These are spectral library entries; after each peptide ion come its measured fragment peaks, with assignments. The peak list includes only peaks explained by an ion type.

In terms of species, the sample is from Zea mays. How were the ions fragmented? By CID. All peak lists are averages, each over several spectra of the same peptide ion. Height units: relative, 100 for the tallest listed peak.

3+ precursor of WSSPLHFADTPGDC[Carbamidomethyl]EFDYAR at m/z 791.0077
343.134  6% b3-H2O; 480.691  6% y7^2; 524.239  14% y4
562.753  6% b10-H2O^2; 563.250  8% b10-H2O^2+i; 571.759  14% b10^2
615.239  100% y10^2; 648.795  5% b12^2; 665.762  14% y11^2
671.305  31% y5; 706.307  10% b13^2; 708.335  7% b6
784.994  13% precursor-H2O^3; 785.325  30% precursor-NH3^3; 800.346  21% y6
850.842  8% b15^2; 855.401  8% b7; 926.439  5% b8
960.375  19% y7; 1005.921  8% y17^2; 1041.462  10% b9
1049.439  16% y18^2; 1075.401  8% y8; 1092.954  13% y19^2
1124.503  7% b10-H2O; 1125.490  8% b10-H2O+i; 1132.420  13% y9
1142.512  29% b10; 1229.474  14% y10
Chance of being right: 0.99